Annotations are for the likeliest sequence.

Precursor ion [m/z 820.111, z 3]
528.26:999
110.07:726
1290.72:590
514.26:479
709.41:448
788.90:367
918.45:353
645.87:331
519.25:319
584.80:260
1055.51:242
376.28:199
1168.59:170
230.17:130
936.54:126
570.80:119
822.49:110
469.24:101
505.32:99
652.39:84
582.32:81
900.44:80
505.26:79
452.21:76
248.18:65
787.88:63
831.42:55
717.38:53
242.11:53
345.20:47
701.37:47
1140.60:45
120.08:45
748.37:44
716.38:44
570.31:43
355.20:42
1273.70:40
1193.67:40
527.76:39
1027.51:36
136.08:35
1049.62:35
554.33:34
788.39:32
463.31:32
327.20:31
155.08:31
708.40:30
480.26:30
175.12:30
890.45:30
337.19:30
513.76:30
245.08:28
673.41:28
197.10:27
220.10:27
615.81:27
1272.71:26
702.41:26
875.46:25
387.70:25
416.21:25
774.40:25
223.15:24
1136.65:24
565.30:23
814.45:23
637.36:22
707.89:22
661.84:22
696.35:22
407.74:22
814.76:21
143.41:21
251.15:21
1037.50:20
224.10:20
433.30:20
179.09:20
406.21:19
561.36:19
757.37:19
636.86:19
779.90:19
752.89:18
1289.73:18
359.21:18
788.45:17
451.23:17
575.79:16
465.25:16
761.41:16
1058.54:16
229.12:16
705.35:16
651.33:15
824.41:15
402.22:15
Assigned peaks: b9(2+) at 528.26; imm H at 110.07; y10 at 1290.72; y4 at 709.41; b8 at 918.45; y10(2+) at 645.87; b9-H2O(2+) at 519.25; b10(2+) at 584.80; b9 at 1055.51; y1 at 376.28; b10 at 1168.59; whole tag at 230.17; y6 at 936.54; y5 at 822.49; internal-PGSLN at 469.24; y2 at 505.32; y3 at 652.39; internal-PGSLNI at 582.32; b8-H2O at 900.44; b7 at 831.42; b5 at 717.38; internal-PGS at 242.11; b1 at 345.20; a10 at 1140.60; imm F at 120.08; b4 at 570.31; internal-IPGS at 355.20; y10-NH3 at 1273.70; y9 at 1193.67; a9 at 1027.51; y7 at 1049.62; internal-GP at 155.08; a8 at 890.45; y10-H2O at 1272.71; y11(2+) at 702.41; b16(2+) at 875.46; b6 at 774.40; internal-HI-CO at 223.15; y8 at 1136.65; y13(2+) at 814.45; y10-NH3(2+) at 637.36; b12(2+) at 661.84; b13-H2O(2+) at 696.35; internal-HI at 251.15; b9-H2O at 1037.50; internal-PGS-H2O at 224.10; y10-H2O(2+) at 636.86; b14-H2O(2+) at 752.89; b10-H2O(2+) at 575.79; b13(2+) at 705.35; b2 at 402.22
First choice: [TMT6plex]-DGPAFGGSHIPGSLNIGFEK[TMT6plex], 99%
Mods: a TMT 6/10/11-plex tag on the N-terminus and a TMT 6/10/11-plex tag on K20 | Molecular formula: C106[13C]8H174N26[15N]2O32 | Explained intensity: 74% | Bond coverage: 18 of 19 | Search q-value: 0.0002 | Measured neutral mass: 2457.311 Da | Residues the ladder does not order: P3-A4

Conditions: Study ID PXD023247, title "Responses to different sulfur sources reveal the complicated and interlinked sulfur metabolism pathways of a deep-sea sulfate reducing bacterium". Biological source: Oceanidesulfovibrio marinus. Experimental condition: run type: fraction series; strain: CS1; material: cells. Enzyme used for proteolysis: trypsin. The instrument in this experiment was Q Exactive Plus; ions were fragmented by HCD.